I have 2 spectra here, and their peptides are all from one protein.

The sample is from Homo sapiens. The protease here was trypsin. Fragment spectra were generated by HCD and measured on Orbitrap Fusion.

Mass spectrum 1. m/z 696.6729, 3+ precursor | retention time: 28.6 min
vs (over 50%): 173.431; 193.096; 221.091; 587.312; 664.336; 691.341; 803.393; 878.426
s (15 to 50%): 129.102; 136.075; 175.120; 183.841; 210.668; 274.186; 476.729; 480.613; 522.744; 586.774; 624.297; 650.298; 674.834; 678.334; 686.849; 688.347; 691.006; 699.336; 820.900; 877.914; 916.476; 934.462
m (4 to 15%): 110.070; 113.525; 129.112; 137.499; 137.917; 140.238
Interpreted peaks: y5 at 587.312, a2 at 193.096, y7 at 803.393, b2 at 221.091, b6 at 691.341, y8 at 916.476, b9 2+ at 522.744, y15 2+ at 877.914, y12 2+ at 699.336, y2 at 274.186, immonium Y at 136.075, b10 2+ at 586.774, y1 at 175.120, y16 2+ at 934.462, parent-NH3 3+ at 691.006, y14 2+ at 820.900, immonium H at 110.070
Sequence: GYLNKDTHDQLSEPSEVR (confidence 99%)

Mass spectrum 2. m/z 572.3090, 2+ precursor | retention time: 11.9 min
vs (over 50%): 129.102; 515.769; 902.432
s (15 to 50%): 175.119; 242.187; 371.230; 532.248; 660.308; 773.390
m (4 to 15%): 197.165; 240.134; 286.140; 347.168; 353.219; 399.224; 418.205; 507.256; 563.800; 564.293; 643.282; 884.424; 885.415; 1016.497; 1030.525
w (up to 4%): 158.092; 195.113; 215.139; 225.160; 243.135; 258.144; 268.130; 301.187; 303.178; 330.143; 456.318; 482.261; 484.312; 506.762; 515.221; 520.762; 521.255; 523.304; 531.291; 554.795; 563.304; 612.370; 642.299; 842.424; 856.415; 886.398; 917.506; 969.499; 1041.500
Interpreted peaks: y8 at 902.432, y9 2+ at 515.769, y7 at 773.390, y6 at 660.308, b2 at 242.187, b3 at 371.230, y5 at 532.248, y1 at 175.119, parent-NH3 2+ at 563.800, y8-H2O at 884.424, y9-NH3 2+ at 507.256, y4 at 418.205, y8-NH3 at 885.415, y3 at 347.168, y9 at 1030.525, KE-H2O internal at 240.134, b3-H2O at 353.219, y6-NH3 at 643.282, b2-NH3 at 225.160, parent-H2O 2+ at 563.304, b4 at 484.312, b9 at 969.499, y6-H2O at 642.299, y5-NH3 at 515.221, b5 at 612.370, a4 at 456.318, KE internal at 258.144, EL-CO internal at 215.139, y3-NH3 at 330.143, EL internal at 243.135, y9-H2O 2+ at 506.762, y1-NH3 at 158.092
Sequence: IKELQNAGDR (confidence 99%)

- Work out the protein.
  Plectin (PLEC, Q15149).